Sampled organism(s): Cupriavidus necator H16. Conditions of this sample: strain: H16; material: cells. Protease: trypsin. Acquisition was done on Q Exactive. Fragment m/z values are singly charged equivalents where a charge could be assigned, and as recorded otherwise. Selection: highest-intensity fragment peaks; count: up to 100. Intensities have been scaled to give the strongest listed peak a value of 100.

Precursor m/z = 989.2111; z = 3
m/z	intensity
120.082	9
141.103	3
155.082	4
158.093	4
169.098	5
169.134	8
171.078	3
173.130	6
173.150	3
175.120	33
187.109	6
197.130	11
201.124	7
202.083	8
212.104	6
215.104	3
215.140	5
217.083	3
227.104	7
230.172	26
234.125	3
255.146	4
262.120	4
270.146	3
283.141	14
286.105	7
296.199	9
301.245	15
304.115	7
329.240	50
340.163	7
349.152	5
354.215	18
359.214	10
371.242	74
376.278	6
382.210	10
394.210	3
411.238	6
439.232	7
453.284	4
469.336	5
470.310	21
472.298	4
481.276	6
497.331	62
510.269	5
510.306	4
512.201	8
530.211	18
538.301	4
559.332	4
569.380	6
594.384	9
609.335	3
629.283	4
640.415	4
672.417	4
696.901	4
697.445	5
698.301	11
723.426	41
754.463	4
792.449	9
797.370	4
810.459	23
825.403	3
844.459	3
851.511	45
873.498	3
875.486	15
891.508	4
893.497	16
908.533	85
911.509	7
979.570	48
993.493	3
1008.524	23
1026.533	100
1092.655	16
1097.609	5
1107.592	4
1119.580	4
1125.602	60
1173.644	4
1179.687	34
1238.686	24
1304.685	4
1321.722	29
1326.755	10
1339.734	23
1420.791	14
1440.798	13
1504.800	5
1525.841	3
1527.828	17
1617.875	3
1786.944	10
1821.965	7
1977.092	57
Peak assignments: 175.120 = y1 +R | 371.242 = y3 +PV | 470.310 = y4 +V | 569.380 = y5 +V | 640.415 = y6 +A | 754.463 = y8 +GG | 851.511 = y9 +P | 908.533 = y10 +G | 979.570 = y11 +A | 1092.655 = y12 +L | 1179.687 = y13 +S | 1326.755 = y14 +F | 1440.798 = y15 +N | 1527.828 = y16 +S | 329.240 = b1 +(tmt)-V | 497.331 = b3 +PA | 594.384 = b4 +P | 723.426 = b5 +E | 810.459 = b6 +S | 911.509 = b7 +T | 1026.533 = b8 +D | 1125.602 = b9 +V | 1238.686 = b10 +L | 1339.734 = b11 +T | 1525.841 = b13 +VS | 1786.944 = b15 +NF | 158.093 = y1-NH3 | 354.215 = y3-NH3 | 453.284 = y4-NH3 | 891.508 = y10-NH3 | 792.449 = b6-H2O | 893.497 = b7-H2O | 1008.524 = b8-H2O | 1107.592 = b9-H2O | 1321.722 = b11-H2O | 1420.791 = b12-H2O | 301.245 = a1 | 469.336 = a3 | 1097.609 = a9 | 141.103 = int PA-CO | 155.082 = int GP | 169.098 = int PA | 169.134 = int VP-CO | 173.130 = int TV-CO | 187.109 = int VS | 197.130 = int VP | 201.124 = int TV | 202.083 = int SN | 212.104 = int GPG | 215.104 = int DV | 215.140 = int LT | 217.083 = int ES | 227.104 = int PE | 234.125 = int NF-CO | 262.120 = int NF | 283.141 = int AGPG | 286.105 = int STD-H2O | 296.199 = int VVP | 304.115 = int STD | 349.152 = int SNF | 382.210 = int PGGAV | 481.276 = int PGGAVV | 530.211 = int PESTD | 629.283 = int PESTDV | 120.082 = Imm-F | 230.172 = whole tag
Assignment: (tmt)-VPAPESTDVLTVSNFSLAGPGGAVVPVR
Probability: 99%
Modifications: a TMT 6/10/11-plex tag on the N-terminus
Mass error: -0.3 ppm
Bond coverage: 24 of 27
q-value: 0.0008
Residues the ladder does not order: P2-A3, P26-V27